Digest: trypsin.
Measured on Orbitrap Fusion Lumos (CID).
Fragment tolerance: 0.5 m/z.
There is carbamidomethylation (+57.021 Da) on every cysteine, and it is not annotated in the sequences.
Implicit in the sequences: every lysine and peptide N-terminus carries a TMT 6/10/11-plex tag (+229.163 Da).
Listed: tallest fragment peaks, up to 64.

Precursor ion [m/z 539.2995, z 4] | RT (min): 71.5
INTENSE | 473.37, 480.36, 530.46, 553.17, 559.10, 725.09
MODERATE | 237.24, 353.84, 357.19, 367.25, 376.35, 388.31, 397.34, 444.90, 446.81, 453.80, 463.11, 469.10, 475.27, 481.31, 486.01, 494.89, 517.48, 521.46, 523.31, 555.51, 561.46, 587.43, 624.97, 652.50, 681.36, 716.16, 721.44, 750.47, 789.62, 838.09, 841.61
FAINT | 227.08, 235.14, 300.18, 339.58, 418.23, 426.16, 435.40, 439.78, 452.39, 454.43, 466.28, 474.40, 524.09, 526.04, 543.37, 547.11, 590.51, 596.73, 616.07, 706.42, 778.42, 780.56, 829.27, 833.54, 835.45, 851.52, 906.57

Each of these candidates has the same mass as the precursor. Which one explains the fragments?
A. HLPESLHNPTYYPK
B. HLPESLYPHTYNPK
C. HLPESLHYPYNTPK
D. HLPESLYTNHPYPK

HLPESLYPHTYNPK, option B. Match counts for b and y ions: 21 for A, 30 for B, 25 for C and 23 for D.

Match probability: 99%
Fragment ions: 237.24 = y2 2+ | 353.84 = b4 2+ | 367.25 = b1 | 376.35 = y1 | 397.34 = b5 2+ | 452.39 = a2 | 453.80 = b6 2+ | 473.37 = y2 | 474.40 = y2 isotope | 480.36 = b2 | 481.31 = b2 isotope | 494.89 = y6 2+ | 543.37 = y7 2+ | 559.10 = y12 3+ | 587.43 = y3 | 624.97 = y8 2+ | 652.50 = b9 2+ | 681.36 = y9 2+ | 706.42 = b4 | 725.09 = y10 2+ | 750.47 = y4 | 789.62 = y11 2+ | 833.54 = y5-H2O | 838.09 = y12 2+ | 841.61 = b12 2+ | 851.52 = y5 | 906.57 = b6